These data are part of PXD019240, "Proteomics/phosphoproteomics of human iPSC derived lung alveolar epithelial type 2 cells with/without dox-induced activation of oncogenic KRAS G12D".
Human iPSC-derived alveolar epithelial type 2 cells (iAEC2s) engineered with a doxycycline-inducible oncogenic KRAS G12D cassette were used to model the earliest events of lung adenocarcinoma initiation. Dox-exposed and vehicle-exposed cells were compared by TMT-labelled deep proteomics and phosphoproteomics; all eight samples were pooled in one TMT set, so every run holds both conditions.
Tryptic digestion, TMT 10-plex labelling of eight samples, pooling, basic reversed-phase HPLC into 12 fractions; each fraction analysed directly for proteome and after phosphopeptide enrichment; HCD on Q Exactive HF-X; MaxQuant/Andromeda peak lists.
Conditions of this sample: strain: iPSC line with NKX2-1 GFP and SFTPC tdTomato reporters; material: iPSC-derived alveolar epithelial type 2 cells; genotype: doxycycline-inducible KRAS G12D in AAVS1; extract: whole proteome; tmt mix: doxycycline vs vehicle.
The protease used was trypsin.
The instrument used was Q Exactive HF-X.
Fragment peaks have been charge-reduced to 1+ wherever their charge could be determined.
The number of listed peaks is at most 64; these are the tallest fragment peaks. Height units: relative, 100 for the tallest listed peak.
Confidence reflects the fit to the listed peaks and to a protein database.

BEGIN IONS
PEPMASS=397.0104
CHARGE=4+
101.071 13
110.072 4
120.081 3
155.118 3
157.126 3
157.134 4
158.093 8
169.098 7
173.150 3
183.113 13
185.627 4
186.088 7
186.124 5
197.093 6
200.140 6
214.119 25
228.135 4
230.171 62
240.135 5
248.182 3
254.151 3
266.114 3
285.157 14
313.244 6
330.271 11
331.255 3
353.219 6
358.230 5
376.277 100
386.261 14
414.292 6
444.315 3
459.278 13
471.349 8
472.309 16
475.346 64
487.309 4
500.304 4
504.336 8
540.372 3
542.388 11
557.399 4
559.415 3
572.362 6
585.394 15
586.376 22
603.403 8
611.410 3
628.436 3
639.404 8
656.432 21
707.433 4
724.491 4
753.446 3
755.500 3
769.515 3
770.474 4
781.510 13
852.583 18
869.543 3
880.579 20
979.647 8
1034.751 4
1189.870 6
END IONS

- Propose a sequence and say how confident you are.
  NK[+229.1629]IINGIVQK[+229.1629] - 0.99

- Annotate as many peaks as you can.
  immonium Q = 101.07, cleaved tag = 230.17, int(ING) = 285.16, y1+ = 376.28, a2+ = 444.32, b2+ = 472.31, y2-NH3+ = 487.31, y2+ = 504.34, a3+ = 557.40, b3+ = 585.39, y3-NH3+ = 586.38, y3+ = 603.40, b6+ = 869.54

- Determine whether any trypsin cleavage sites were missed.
  Missed cleavages: 1; C-terminal to K2.